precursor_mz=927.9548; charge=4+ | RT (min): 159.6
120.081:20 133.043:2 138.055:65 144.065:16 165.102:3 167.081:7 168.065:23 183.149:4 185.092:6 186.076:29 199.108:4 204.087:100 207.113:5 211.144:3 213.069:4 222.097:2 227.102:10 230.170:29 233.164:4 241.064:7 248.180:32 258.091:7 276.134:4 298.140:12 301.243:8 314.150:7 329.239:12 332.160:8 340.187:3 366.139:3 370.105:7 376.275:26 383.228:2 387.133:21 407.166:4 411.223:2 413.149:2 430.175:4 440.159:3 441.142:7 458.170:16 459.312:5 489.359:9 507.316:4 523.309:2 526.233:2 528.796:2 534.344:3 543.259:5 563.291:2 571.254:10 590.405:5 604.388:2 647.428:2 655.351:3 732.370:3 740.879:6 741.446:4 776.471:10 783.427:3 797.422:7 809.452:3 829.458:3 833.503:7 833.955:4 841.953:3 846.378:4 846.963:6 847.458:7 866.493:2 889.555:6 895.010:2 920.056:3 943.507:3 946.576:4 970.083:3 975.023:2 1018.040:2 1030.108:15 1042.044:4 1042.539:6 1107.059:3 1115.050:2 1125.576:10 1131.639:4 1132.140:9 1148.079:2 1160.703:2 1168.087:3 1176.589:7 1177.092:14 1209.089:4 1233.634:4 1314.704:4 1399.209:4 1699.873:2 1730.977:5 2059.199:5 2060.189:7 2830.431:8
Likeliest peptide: [TMT6plex]-VPGNVTAVLGETLK[TMT6plex], glycosylated (about 1851 Da of glycan, composition uncertain), taking the precursor as the M+2 isotope peak - fairly high
Fragment ions:
HexNAc fragment oxonium: 138.06
HexNAc fragment oxonium: 144.07
HexNAc-2H2O oxonium: 168.07
HexNAc-H2O oxonium: 186.08
HexNAc oxonium: 204.09
tag ion: 230.17
a1: 301.24
b1: 329.24
HexHexNAc oxonium: 366.14
y1: 376.28
y2: 489.36
y3: 590.41
y5: 776.47
y6: 889.56
Y1^2: 1030.11
Y2^2: 1131.64
Y2^2 13C: 1132.14
y9: 1160.70
Y1: 2059.20
Y1 13C: 2060.19

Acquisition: Species of origin: Homo sapiens. The sample: material: lung tissue; clinical group: never-smoker lung adenocarcinoma without EGFR or ALK alteration; extract: tryptic peptides, high-pH reversed-phase fraction, global proteome; fraction: 7. Digestion: trypsin. Fragmentation: HCD; instrument: Q Exactive.